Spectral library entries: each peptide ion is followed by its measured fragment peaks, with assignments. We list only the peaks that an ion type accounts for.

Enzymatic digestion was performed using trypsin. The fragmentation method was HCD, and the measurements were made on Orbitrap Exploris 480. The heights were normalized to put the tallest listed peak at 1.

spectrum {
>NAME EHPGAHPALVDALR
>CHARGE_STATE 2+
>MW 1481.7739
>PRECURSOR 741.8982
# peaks
110.072, 0.04 immonium H
175.120, 0.03 y1
249.100, 0.11 b2-H2O
267.111, 0.24 b2
359.243, 0.08 y3
363.180, 0.11 HPGA internal
492.225, 0.02 b5
608.846, 1.00 y12²⁺
611.270, 0.05 b6-H2O
629.280, 0.07 b6
677.378, 0.08 y13²⁺
732.894, 0.27 p-H2O²⁺
757.459, 0.04 y7
854.518, 0.45 y8
991.572, 0.10 y9
1119.632, 0.06 y11
1216.689, 0.36 y12
}
Assignment confidence: 99%